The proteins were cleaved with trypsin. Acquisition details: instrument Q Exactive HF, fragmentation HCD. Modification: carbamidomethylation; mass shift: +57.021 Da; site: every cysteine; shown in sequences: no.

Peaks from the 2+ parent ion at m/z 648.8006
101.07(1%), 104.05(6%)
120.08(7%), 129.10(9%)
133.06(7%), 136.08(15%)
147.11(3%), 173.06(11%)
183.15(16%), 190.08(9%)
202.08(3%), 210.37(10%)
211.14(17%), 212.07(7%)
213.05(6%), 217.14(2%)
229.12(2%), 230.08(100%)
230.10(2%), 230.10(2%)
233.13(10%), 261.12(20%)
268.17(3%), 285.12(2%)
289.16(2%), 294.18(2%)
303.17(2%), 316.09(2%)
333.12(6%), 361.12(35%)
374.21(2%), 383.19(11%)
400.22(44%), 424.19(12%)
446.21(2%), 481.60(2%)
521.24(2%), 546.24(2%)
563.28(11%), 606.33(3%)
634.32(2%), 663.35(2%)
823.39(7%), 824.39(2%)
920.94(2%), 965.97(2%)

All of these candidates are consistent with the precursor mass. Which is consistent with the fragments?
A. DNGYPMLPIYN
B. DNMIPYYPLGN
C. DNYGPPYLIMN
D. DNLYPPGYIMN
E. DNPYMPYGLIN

DNMIPYYPLGN, candidate B. b and y ions that find a matching peak: 2 for A, 8 for B, 2 for C, 2 for D and 2 for E.

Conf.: near certain, 99%
Assignments:
m/z 230.08: b2
m/z 400.22: y4
m/z 361.12: b3
m/z 261.12: PY internal
m/z 211.14: IP internal
m/z 183.15: IP-CO internal
m/z 136.08: imm. Y
m/z 424.19: PYY internal
m/z 383.19: y4-NH3
m/z 563.28: y5
m/z 173.06: y2-NH3
m/z 233.13: PY-CO internal
m/z 190.08: y2
m/z 212.07: b2-H2O
m/z 133.06: y1
m/z 823.39: y7
m/z 213.05: b2-NH3
m/z 333.12: a3
m/z 104.05: imm. M
m/z 268.17: PLG internal
m/z 202.08: a2
m/z 303.17: y3
m/z 521.24: PYYP internal
m/z 374.21: IPY internal